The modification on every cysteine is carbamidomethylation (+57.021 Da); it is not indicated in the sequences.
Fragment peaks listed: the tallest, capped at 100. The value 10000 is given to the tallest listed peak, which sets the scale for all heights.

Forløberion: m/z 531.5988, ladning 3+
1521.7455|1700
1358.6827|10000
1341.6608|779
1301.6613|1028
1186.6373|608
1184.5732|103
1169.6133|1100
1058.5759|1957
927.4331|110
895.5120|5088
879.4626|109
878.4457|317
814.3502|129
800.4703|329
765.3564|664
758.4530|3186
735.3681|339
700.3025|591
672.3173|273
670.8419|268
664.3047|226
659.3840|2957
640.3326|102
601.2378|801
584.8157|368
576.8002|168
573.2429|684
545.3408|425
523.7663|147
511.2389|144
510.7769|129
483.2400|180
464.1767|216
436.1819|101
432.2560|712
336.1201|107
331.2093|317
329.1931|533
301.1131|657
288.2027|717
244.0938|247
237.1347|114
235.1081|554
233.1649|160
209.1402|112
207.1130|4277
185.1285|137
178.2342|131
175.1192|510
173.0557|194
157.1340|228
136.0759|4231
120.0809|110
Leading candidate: AYGDQYHVNLTGVR
Assignment confidence: almost certain
Formula: C70H105N21O22
Theoretical neutral mass: 1591.7743 Da
Matched intensity: 84%
Explained peaks: Imm-Y (136.0759) | int. GD (173.0557) | y1 (175.1192) | a2 (207.1130) | int. HV-CO (209.1402) | b2 (235.1081) | int. HV (237.1347) | int. DQ (244.0938) | int. GDQ (301.1131) | y3 (331.2093) | int. YGD (336.1201) | y4 (432.2560) | int. YGDQ (464.1767) | y5 (545.3408) | y10-H2O^2 (584.8157) | y6 (659.3840) | y12-H2O^2 (670.8419) | y7 (758.4530) | y8 (895.5120) | y9 (1058.5759) | y10-NH3 (1169.6133) | y10 (1186.6373) | y11 (1301.6613) | y12-NH3 (1341.6608) | y12 (1358.6827) | y13 (1521.7455)

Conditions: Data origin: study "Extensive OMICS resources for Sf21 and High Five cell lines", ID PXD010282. The study covers Spodoptera frugiperda and Trichoplusia ni. Experimental condition: strain: High Five; material: cells; extract: tryptic peptides, high pH reversed-phase prefractionated; method: MaxQuant Andromeda peak list, HCD FTMS. Enzymatic digestion was performed using trypsin. Fragments with a clear isotope pattern were recalculated as singly charged ions.